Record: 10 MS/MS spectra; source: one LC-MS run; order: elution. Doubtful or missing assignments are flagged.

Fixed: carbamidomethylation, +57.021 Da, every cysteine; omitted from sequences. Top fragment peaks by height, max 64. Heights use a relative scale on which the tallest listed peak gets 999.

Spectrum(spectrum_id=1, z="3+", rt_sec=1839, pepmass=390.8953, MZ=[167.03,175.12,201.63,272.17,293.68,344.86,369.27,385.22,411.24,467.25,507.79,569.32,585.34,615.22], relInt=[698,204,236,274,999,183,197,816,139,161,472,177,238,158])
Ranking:
1. RLVSEGTRPR (very strong, 99%)
Interpreted peaks:
y1	175.12
y2	272.17
y5++	293.68
b3	369.27
precursor-NH3+++	385.22
y3-NH3	411.24
y9++	507.79
y5-NH3	569.32
b5	585.34

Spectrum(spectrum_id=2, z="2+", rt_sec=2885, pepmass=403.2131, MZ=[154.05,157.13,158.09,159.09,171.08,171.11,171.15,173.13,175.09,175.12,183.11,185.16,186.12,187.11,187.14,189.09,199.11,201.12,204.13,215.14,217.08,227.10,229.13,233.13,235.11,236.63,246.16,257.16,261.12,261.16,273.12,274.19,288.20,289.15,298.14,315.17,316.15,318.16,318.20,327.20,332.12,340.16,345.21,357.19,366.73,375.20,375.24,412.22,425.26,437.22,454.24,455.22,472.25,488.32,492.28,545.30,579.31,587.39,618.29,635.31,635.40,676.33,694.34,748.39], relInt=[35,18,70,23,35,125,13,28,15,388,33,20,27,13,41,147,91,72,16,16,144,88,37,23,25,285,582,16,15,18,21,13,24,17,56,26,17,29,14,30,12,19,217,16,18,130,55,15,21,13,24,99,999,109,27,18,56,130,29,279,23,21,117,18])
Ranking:
1. GLYPEAR (very strong, 99%)
Interpreted peaks:
y1-NH3	158.09
b2	171.11
y1	175.12
PE-CO internal	199.11
PE internal	227.10
y2-NH3	229.13
YP-CO internal	233.13
y4++	236.63
y2	246.16
YP internal	261.12
PEA internal	298.14
y5++	318.16
y3-H2O	357.19
y3	375.20
y4-H2O	454.24
y4-NH3	455.22
y4	472.25
y5-NH3	618.29
y5	635.31
y6	748.39

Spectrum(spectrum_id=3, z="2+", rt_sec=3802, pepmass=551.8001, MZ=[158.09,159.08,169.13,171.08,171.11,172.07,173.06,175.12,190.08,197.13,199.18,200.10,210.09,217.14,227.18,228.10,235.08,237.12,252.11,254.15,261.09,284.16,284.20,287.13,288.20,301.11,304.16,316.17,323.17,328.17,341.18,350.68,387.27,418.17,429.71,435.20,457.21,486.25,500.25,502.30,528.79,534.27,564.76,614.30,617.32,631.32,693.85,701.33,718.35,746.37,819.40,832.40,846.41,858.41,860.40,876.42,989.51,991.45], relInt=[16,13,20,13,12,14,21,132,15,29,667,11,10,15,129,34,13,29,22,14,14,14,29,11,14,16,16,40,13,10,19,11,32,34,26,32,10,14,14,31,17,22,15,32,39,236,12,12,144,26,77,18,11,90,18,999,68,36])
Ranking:
1. LIGTSPVMER (very strong, 99%)
Interpreted peaks:
y1-NH3	158.09
GT internal	159.08
PV-CO internal	169.13
IG internal	171.11
y1	175.12
PV internal	197.13
a2	199.18
b2	227.18
ME internal	261.09
SPV internal	284.16
b3	284.20
y2-NH3	287.13
y2	304.16
y5++	316.17
PVM internal	328.17
y6-H2O++	350.68
y3-NH3	418.17
y8-H2O++	429.71
y3	435.20
PVME internal	457.21
y9-H2O++	486.25
y4	534.27
y5-NH3	614.30
y5	631.32
y6-NH3	701.33
y6	718.35
y7	819.40
y8-H2O	858.41
y8	876.42
y9	989.51

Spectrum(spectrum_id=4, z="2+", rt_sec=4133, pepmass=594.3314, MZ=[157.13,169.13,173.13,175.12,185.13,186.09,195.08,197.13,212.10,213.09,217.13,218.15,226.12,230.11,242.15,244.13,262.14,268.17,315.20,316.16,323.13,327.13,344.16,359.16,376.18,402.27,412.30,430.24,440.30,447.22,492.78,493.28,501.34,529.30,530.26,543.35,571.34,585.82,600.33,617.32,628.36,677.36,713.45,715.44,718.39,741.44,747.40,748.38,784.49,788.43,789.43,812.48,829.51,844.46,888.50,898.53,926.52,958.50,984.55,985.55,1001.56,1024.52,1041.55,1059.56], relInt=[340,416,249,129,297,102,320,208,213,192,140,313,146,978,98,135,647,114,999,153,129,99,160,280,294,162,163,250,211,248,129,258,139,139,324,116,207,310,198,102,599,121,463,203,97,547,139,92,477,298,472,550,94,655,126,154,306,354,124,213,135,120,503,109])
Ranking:
1. RGLIMGLANDK (very strong, 99%)
Interpreted peaks:
GLA internal	242.15
y2-H2O	244.13
y2	262.14
y3-NH3	359.16
y3	376.18
a4	412.30
b4	440.30
y4	447.22
b5	571.34
precursor-NH3++	585.82
y6	617.32
b6	628.36
a7	713.45
b7	741.44
a8	784.49
b8	812.48
a9	898.53
b9	926.52
b10-NH3	1024.52
b10	1041.55
Further peaks fit a co-eluting peptide: TQNPFAVDPAK, charge 2, m/z 594.31; its peaks: y2 218.15, b2 230.11, y3 315.20, b3 344.16, y5 529.30, y6 600.33, y7 747.40, y8 844.46, y9 958.50

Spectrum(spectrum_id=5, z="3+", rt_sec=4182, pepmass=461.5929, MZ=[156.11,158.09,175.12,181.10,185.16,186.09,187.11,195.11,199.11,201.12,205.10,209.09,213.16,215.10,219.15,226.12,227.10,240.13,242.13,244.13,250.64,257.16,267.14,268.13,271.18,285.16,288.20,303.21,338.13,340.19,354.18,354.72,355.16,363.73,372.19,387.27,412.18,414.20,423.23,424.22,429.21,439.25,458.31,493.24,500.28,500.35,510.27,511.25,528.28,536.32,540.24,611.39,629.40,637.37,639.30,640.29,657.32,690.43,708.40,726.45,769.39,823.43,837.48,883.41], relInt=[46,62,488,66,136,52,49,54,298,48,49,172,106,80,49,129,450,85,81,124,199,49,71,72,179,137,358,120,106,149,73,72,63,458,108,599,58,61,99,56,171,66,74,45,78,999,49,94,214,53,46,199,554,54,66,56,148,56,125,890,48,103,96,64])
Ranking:
1. DKQGVEPELVIR (very strong, 99%)
Interpreted peaks:
y1-NH3	158.09
y1	175.12
LV-CO internal	185.16
QG internal	186.09
LV internal	213.16
b2-H2O	226.12
b2-NH3	227.10
b2	244.13
KQ internal	257.16
y2-NH3	271.18
QGV internal	285.16
y2	288.20
PEL internal	340.19
b3-H2O	354.18
y6-H2O++	354.72
b3-NH3	355.16
y6++	363.73
b3	372.19
y3	387.27
b4-NH3	412.18
QGVE internal	414.20
b4	429.21
PELV internal	439.25
a5	500.28
y4	500.35
b5-H2O	510.27
b5-NH3	511.25
b5	528.28
y5-H2O	611.39
y5	629.40
b6-H2O	639.30
b6-NH3	640.29
b6	657.32
y6	726.45
y7-H2O	837.48
b8	883.41

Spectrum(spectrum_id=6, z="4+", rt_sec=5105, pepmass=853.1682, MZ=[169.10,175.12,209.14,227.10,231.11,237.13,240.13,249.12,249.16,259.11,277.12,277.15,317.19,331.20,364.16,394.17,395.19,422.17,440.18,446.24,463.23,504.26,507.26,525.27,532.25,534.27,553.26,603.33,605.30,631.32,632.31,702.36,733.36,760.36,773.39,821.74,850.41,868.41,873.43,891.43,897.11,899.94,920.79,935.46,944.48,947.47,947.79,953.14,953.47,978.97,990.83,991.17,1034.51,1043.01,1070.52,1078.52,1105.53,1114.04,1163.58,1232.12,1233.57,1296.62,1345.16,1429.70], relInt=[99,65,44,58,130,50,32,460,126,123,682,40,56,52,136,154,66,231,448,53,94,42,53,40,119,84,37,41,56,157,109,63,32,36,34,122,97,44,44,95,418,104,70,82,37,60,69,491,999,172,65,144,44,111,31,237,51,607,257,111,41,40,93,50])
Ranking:
1. EFYIPAPEHVAAQSAVNNQGRGEALQGEEAAR (very strong, 99%)
Interpreted peaks:
PA internal	169.10
y1	175.12
HV-CO internal	209.14
PE internal	227.10
HV internal	237.13
a2	249.12
YI-CO internal	249.16
b2-H2O	259.11
b2	277.12
YI internal	277.15
y3	317.19
PEH internal	364.16
b3-H2O	422.17
b3	440.18
y4	446.24
PEHV internal	463.23
a4	525.27
PAPEH internal	532.25
PEHVA internal	534.27
b4	553.26
PEHVAA internal	605.30
PAPEHV internal	631.32
y6	632.31
y7	760.36
y24+++	821.74
y16++	850.41
y8	873.43
y17-NH3++	891.43
y26+++	897.11
y17++	899.94
y27+++	920.79
y18++	935.46
y9	944.48
y28+++	953.14
y28+++ isotope	953.47
y19++	978.97
y29+++	990.83
y29+++ isotope	991.17
y20-NH3++	1034.51
y20++	1043.01
y21++	1078.52
y22-NH3++	1105.53
y22++	1114.04
y23++	1163.58
y24++	1232.12
b23++	1233.57
y25++	1296.62
y26++	1345.16

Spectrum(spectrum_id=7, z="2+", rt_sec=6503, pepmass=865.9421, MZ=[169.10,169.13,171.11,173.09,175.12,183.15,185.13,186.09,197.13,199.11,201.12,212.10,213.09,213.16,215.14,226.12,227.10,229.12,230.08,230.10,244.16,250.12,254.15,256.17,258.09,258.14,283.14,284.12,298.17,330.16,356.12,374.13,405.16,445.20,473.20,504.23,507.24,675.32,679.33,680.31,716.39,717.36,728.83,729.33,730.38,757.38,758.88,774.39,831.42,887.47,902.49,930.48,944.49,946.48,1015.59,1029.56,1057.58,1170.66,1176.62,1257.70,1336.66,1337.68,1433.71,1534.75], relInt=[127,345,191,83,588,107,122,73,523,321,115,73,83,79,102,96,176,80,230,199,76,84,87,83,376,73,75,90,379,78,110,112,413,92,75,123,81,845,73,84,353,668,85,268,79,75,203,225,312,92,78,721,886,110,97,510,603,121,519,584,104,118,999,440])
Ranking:
1. VPTPCFVVDEVAIER (very strong, 99%)
Interpreted peaks:
a2	169.13
VA internal	171.11
y1	175.12
AI internal	185.13
b2	197.13
PT internal	199.11
EV-CO internal	201.12
EV internal	229.12
PC-CO internal	230.10
PC internal	258.09
b3	298.17
PCF internal	405.16
PCFV internal	504.23
y6	716.39
y12++	717.36
y13-H2O++	758.88
y7	831.42
y8	930.48
y9	1029.56
y10	1176.62
y11	1336.66
y12	1433.71
y13	1534.75
Further peaks fit a co-eluting peptide: NDSGVSIIGLVPASMNR, charge 2, m/z 865.45; its peaks: b2 230.08, b5 473.20, y6 675.32, y7 774.39, y8 887.47, y9 944.49, y10 1057.58, y11 1170.66, y12 1257.70

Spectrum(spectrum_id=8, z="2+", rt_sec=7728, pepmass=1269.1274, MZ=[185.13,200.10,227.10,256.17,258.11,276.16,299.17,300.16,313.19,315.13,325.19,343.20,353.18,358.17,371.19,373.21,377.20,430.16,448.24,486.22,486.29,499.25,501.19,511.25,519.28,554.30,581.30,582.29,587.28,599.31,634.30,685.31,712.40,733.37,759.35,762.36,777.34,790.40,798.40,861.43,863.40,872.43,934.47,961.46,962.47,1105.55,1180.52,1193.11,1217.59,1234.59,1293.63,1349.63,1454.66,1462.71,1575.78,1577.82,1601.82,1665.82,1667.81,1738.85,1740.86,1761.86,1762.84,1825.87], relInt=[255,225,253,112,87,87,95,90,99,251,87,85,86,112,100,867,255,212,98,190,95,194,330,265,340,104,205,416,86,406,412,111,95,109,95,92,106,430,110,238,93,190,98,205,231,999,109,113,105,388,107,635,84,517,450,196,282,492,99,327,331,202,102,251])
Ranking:
1. AGITANAICPGYIATEMVM[Oxidation]AIPEK (weak, 50%)
2. AGITANAICPGYIATEM[Oxidation]VMAIPEK (weak, 40%)
Positional isomers that this scan does not fully resolve.
Interpreted peaks (top candidate):
y2	276.16
NAI internal	299.17
b4-H2O	325.19
b4	343.20
TANA internal	358.17
y3	373.21
y4	486.29
b6-NH3	511.25
b7-H2O	581.30
b7-NH3	582.29
b7	599.31
b8	712.40
b9	872.43
y8	934.47
y17-NH3++	961.46
y11-H2O	1217.59
y15-CH4SO	1601.82
y15	1665.82
y16-CH4SO	1761.86
y16	1825.87
Further peaks fit a co-eluting peptide: ALAQDADLYLLDEPFAGVDAATEK, charge 2, m/z 1268.63; its peaks: b2 185.13, b3 256.17, y3 377.20, y4 448.24, b5 499.25, y5 519.28, y6 634.30, b7 685.31, b8 798.40, y9 861.43, y11 1105.55, y12 1234.59, y13 1349.63, y14 1462.71, y15 1575.78, y16 1738.85

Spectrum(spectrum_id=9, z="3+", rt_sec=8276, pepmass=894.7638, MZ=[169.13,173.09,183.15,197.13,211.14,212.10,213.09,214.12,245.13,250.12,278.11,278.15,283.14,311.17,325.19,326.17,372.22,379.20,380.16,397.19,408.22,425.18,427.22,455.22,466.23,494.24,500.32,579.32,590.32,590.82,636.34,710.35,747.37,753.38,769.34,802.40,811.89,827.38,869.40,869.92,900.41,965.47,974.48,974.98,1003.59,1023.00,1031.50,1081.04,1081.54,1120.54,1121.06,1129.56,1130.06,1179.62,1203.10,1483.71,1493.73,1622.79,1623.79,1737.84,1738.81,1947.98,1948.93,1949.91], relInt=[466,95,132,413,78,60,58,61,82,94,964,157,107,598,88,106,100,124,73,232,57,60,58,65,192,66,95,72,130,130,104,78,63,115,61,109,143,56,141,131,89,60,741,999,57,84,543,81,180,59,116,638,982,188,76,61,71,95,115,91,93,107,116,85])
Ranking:
1. GGYFPVNPIDEAQDLRAEMLSTMK (very strong, 99%)
Interpreted peaks:
PV-CO internal	169.13
PI-CO internal	183.15
PV internal	197.13
PI internal	211.14
NP internal	212.10
VN internal	214.12
FP internal	245.13
a3	250.12
b3	278.11
y2	278.15
PVN internal	311.17
NPI internal	325.19
PID internal	326.17
y3	379.20
a4	397.19
PVNP internal	408.22
b4	425.18
y4	466.23
y5	579.32
y10++	590.32
y10++ isotope	590.82
PVNPID internal	636.34
y6	710.35
y13++	747.37
y21+++	802.40
y14++	811.89
y15++	869.40
y17-H2O++	965.47
y17++	974.48
y17++ isotope	974.98
y18-NH3++	1023.00
y18++	1031.50
y19++	1081.04
y19++ isotope	1081.54
y20-H2O++	1120.54
y20-NH3++	1121.06
y20++	1129.56
y20++ isotope	1130.06
y10	1179.62
b22++	1203.10
y13	1493.73
y14	1622.79
y14 isotope	1623.79
y15	1737.84
y17	1947.98

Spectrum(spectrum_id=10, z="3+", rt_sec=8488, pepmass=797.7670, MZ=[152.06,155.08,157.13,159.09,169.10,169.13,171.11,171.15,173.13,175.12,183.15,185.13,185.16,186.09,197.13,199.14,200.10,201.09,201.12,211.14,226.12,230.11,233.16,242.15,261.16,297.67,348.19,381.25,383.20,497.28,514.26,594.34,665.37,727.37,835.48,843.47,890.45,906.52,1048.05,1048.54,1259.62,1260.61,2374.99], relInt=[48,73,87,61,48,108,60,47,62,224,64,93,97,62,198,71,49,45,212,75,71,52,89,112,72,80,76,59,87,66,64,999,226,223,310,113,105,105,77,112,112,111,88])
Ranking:
1. LFSPSAAWQVGDILAGLAPPPGAR (strong, 90%)
Interpreted peaks:
PG internal	155.08
LA-CO internal	157.13
imm. W	159.09
AP internal	169.10
GL internal	171.11
y1	175.12
LA internal	185.13
PGA internal	226.12
SAA internal	230.11
a2	233.16
LAG internal	242.15
b2	261.16
y6++	297.67
b3	348.19
y4-NH3	383.20
y5	497.28
b5-H2O	514.26
y6	594.34
y7	665.37
y9	835.48
y10	906.52
b12	1259.62

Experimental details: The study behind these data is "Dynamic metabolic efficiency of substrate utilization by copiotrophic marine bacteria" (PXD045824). Species in the dataset: Alteromonas macleodii and Ruegeria pomeroyi DSS-3. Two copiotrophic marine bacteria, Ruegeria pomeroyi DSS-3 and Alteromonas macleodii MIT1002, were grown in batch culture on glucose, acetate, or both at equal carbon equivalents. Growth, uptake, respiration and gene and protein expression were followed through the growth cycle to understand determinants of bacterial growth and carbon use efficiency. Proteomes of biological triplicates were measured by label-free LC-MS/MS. Protease: trypsin. Instrument = Orbitrap Fusion.